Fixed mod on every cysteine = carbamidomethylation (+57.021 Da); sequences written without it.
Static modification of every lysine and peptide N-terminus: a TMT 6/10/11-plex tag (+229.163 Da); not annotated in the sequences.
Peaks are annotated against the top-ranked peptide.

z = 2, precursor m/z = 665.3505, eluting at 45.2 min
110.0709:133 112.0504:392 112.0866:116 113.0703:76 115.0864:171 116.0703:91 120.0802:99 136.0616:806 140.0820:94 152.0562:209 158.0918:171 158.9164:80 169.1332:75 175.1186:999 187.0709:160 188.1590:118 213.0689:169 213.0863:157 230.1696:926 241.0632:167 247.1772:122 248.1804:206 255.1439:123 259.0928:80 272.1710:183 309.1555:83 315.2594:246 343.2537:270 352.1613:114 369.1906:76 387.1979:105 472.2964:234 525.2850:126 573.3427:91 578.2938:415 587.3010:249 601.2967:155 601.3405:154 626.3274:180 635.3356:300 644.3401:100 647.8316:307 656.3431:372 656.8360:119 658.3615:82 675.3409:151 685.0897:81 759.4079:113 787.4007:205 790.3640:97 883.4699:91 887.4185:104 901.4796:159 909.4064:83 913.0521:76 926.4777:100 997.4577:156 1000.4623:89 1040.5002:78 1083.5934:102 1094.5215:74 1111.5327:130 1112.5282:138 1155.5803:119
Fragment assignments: {"112.09": "immonium R-NH3", "158.09": "y1-NH3", "175.12": "y1", "230.17": "intact tag", "315.26": "a1", "343.25": "b1", "369.19": "y3-H2O", "387.20": "y3", "472.30": "b2", "525.29": "y4-H2O", "573.34": "a3", "578.29": "b8 2+", "601.34": "b3", "656.34": "precursor-H2O 2+", "656.84": "precursor-NH3 2+", "658.36": "b4", "759.41": "a5", "787.40": "b5", "926.48": "b6-NH3", "1155.58": "b8"}
Best candidate: IEEGERPDR (99%)
Molecular formula: C52[13C]4H93N16[15N]O20
Monoisotopic mass: 1328.6887 Da
Cleavages seen: 7 of 8
Protein: Helicase MOV-10 (MOV10, Q9HCE1)
Precursor neutral mass: 1328.686 Da

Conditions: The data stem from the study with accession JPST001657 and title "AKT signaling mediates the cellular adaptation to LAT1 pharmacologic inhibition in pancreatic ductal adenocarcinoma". Organism of origin: Homo sapiens. Experimental condition: strain: MIA PaCa-2; material: cells. Protease used: trypsin. Acquisition instrument: Q Exactive.